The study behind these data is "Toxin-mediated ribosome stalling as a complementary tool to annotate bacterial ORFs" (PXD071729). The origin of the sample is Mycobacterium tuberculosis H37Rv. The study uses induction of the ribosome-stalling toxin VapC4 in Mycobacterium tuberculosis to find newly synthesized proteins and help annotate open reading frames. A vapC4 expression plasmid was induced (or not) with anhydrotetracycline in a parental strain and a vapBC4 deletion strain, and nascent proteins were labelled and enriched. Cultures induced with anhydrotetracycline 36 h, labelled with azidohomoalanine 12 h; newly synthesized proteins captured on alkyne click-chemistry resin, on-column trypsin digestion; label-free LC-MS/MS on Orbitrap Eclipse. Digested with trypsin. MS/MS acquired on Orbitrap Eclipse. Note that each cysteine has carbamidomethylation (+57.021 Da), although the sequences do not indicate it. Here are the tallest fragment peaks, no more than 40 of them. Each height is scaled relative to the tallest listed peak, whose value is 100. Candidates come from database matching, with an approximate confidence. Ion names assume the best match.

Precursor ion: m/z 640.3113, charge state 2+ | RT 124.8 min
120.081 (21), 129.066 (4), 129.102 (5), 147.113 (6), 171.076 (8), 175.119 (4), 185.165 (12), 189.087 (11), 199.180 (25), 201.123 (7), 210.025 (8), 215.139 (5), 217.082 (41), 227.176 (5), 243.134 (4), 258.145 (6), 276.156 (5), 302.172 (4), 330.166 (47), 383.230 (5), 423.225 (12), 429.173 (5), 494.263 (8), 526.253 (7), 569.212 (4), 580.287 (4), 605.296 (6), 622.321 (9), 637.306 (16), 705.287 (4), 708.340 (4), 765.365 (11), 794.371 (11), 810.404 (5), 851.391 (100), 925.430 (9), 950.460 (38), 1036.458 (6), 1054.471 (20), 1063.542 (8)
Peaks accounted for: y1 (147.11); y2 (276.16); y3 (423.23); y4 (494.26); y5 (622.32); y7 (794.37); y8 (851.39); y9 (950.46); y10 (1063.54); b2 (217.08); b3 (330.17); y1-H2O (129.10); y2-H2O (258.15); y5-NH3 (605.30); a2 (189.09); a3 (302.17); Imm-F (120.08)
Possible sequences:
1) TDLVGGDQAFEK (0.99)
Modifications: none
Molecular formula: C55H86N14O21
Monoisotopic mass: 1278.6092 Da
Error: -0.9 ppm
Bonds covered: 9 of 11
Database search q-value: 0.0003
Protein match: Small ribosomal subunit protein uS4 (rpsD, P9WH35)
Position in protein: 17-28
Organism: Mycobacterium tuberculosis
Neutral mass: 1278.608 Da
Residues the ladder does not order: T1-D2, G6-D7